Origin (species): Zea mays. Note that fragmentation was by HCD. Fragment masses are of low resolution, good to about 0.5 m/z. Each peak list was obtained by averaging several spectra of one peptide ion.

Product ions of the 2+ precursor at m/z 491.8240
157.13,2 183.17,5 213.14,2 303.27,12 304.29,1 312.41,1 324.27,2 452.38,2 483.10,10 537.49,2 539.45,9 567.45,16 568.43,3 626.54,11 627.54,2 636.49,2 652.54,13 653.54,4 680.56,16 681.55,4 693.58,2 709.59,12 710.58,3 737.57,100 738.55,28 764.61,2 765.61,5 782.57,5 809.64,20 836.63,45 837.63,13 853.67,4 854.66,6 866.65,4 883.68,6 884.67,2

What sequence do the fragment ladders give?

Given a precursor m/z of 491.8240 and a charge of 2+, the neutral mass equals 981.633 Da.

Starting from water plus a proton (19.018), the y series reads from the C-terminus:
y 303.27: +284.25 = tentatively F + H, or H + M(+15.99), or K/Q + R, order unknown
y 626.54: +323.27 = tentatively H + W, order unknown
y 782.57: +156.03 = R
y 883.68: +101.11 = T
Whole peptide (MH+) minus the last y ion: 98.96 = V

b fragments, read from the N-terminus, starting with one proton (1.007):
b 567.45: +566.44 = a stretch of undetermined residues
b 680.56: +113.11 = L/I
b 737.57: +57.01 = G
b 836.63: +99.06 = V
MH+ minus water minus the last b ion: 128.00 = K/Q

Between the cleavages of b 567.45 and y 626.54, by the precursor mass: 210.34 = tentatively L/I + P, order unknown

Putting the steps together: VTR[210.34 Da]LGV(K/Q). This is not a full sequence. Each L may be isoleucine.

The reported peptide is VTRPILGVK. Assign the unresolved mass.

210.34 Da is PI, whose residues add up to 210.137.
The whole peptide comes to 981.634 Da, against 981.633 measured.

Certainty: 99%
Fragment matches:
- y3, 303.27
- y6, 626.54
- y7, 782.57
- y8, 883.68
- b5, 567.45
- b6, 680.56
- b7, 737.57
- b8, 836.63
- y7-H2O, 764.61
- y7-NH3, 765.61
- y8-NH3, 866.65
- b2-H2O, 183.17
- a5, 539.45
- a6, 652.54
- a7, 709.59
- precursor-H2O^2, 483.10
- b5 isotope, 568.43
- y6 isotope, 627.54
- b6 isotope, 681.55
- b7 isotope, 738.55
- b8 isotope, 837.63
- y8 isotope, 884.67